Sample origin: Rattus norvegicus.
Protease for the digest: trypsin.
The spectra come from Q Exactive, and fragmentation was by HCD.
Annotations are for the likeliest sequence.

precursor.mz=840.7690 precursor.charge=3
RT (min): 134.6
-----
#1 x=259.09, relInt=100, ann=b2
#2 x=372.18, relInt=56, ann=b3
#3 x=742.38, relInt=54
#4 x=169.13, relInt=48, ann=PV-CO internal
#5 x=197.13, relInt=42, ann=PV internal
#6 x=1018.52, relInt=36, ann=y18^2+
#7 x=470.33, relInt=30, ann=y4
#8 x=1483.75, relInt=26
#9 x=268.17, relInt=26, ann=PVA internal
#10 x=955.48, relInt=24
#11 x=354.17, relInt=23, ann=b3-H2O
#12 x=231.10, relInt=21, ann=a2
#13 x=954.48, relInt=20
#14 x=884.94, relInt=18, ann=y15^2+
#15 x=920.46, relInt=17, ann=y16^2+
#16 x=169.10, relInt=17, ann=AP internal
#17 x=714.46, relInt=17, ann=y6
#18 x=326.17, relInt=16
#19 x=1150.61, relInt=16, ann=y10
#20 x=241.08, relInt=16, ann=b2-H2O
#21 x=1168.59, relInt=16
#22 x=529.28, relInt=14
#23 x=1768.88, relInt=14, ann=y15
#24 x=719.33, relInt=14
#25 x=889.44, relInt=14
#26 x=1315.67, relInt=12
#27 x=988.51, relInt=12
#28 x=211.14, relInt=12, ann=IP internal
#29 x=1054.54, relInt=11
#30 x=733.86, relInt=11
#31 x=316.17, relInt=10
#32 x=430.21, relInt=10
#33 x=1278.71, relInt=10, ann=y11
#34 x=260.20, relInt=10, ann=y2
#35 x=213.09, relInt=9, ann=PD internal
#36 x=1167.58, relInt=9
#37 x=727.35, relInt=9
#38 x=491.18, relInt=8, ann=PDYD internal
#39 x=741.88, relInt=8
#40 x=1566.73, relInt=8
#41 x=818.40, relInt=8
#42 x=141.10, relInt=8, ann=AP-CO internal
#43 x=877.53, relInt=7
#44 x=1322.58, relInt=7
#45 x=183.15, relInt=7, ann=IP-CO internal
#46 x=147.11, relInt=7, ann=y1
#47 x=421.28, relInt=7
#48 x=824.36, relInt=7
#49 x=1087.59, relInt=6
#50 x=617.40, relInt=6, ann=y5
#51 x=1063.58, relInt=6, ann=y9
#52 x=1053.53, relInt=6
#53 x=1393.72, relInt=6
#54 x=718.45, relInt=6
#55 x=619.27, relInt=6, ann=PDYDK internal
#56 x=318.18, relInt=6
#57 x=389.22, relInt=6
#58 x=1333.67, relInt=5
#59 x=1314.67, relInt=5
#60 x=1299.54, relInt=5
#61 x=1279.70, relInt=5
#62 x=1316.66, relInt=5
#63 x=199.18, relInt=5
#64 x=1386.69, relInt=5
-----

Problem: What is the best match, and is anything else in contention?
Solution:
#1 EEIIPVAPDYDKSGEYPFPLIK (99%)

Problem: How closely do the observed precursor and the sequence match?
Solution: The m/z should be 840.7685 in theory, so the error is +0.6 ppm.

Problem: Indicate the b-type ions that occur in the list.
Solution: b2 and b3.